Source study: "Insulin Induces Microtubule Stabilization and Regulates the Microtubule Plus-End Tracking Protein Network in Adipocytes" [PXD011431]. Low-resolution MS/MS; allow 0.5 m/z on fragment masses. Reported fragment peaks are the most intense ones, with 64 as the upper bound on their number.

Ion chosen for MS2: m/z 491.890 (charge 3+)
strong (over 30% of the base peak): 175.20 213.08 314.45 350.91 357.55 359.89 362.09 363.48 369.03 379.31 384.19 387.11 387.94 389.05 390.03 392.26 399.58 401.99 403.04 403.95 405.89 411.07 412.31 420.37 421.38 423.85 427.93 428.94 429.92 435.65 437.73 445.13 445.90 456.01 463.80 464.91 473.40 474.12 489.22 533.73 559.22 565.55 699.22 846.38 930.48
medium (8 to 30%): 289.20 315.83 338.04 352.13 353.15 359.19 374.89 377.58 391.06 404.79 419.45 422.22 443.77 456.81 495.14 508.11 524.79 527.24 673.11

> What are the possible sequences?
ETIHM[Oxidation]FGDHTNR [0.99]

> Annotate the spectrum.
y3	390.03
b8^2	474.12
y6	699.22
y7^2	423.85
y7	846.38
y1	175.20
y4	527.24
y3 13C	391.06
y11^2	673.11
y2	289.20
y9^3	377.58

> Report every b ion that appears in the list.
b8.